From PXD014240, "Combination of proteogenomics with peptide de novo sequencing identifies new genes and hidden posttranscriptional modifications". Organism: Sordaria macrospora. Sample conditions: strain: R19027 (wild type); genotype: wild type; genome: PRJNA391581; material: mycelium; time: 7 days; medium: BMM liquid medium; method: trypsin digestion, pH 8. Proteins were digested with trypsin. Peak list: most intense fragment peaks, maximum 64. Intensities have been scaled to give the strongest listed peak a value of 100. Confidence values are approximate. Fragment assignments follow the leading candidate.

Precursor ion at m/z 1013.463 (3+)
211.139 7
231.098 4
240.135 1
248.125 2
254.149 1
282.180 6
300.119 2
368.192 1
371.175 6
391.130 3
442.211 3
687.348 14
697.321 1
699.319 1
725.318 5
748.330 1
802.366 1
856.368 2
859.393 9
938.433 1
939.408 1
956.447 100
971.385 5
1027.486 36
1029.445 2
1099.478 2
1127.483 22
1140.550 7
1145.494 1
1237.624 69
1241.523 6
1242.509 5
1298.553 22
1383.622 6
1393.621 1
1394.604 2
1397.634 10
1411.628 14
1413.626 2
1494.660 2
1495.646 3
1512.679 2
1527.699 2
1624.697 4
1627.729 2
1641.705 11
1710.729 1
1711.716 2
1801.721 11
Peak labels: 687.348 (y5), 802.366 (y6), 859.393 (y7), 956.447 (y8), 1027.486 (y9), 1140.550 (y10), 1237.624 (y11), 1397.634 (y12), 699.319 (y12++), 1627.729 (y14), 725.318 (b6), 856.368 (b7), 971.385 (b8), 1127.483 (b10), 1241.523 (b11), 1298.553 (b12), 1411.628 (b13), 1512.679 (b14), 1641.705 (b15), 1801.721 (b16), 938.433 (y8-H2O), 939.408 (y8-NH3), 1393.621 (b13-H2O), 1394.604 (b13-NH3), 697.321 (b13-H2O++), 1494.660 (b14-H2O), 1495.646 (b14-NH3), 748.330 (b14-NH3++), 1624.697 (b15-NH3), 1099.478 (a10), 231.098 (internal TE), 282.180 (internal PIA), 371.175 (internal C[+57.0215]PI), 391.130 (internal TEC[+57.0215]), 442.211 (internal C[+57.0215]PIA)
Proposed sequence: [-17.0265]-QLESFHMDGVNGITEC[+57.0215]PIAPGDTFTYR
Match confidence: 0.99
Modified residues: cyclisation to pyroglutamate on the N-terminus and carbamidomethylation on C16
Formula: C133H196N34O44S2
Matched intensity: 92%
Bond coverage: 16 of 26
Source protein: Multicopper oxidase (SMACR_03042, A0A8S8ZTW7)
Species: Sordaria macrospora
Precursor neutral mass: 3037.367 Da
Residues the ladder does not order: Q1-H6, G9-V10, T23-R27